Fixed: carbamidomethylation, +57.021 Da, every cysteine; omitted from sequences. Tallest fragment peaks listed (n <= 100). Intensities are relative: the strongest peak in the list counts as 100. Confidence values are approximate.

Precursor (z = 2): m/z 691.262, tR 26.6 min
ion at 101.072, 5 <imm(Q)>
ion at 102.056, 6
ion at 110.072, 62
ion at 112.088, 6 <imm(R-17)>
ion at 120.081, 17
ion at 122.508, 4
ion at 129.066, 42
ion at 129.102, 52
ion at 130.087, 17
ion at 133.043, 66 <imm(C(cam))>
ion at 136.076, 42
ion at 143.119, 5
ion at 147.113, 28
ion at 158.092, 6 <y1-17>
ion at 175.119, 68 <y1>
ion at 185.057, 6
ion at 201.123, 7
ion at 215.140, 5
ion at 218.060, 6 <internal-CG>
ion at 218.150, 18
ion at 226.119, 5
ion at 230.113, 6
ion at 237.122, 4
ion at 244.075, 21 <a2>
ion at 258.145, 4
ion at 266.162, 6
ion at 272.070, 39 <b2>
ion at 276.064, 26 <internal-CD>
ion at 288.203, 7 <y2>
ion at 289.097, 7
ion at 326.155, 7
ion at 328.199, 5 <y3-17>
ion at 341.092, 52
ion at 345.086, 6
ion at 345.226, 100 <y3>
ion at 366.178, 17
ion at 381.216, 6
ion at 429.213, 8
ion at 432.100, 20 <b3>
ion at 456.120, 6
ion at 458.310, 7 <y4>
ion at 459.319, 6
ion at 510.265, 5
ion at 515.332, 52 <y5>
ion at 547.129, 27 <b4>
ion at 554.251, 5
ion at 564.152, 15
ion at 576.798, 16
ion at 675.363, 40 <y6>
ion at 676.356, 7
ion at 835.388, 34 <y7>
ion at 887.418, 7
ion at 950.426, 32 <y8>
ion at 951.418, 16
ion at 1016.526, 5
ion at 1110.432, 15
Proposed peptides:
  [-17.0265]-QCCDCCGLGLR, 99%
Modifications: cyclisation to pyroglutamate on the N-terminus
Molecular formula: C51H84N18O19S4
Calculated mass: 1380.5043 Da
Share of listed intensity explained: 51%
Cleavages seen: 9 of 10
Order taken from the database: Q1-C2

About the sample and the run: Material from Mus musculus was analysed. The study asks how glucose availability shapes the cargo of extracellular vesicles released by gastric cancer cells. GAN-KP mouse gastric cancer cells were cultured in normal glucose, high glucose or long-term high glucose (a model of chronic diabetes), and EVs from the conditioned media were profiled by proteomics and transcriptomics. Sample conditions: strain: GAN-KP gastric cancer cells; material: extracellular vesicles from conditioned medium. The protein sample was treated with trypsin for digestion. Analysis was carried out on Q Exactive.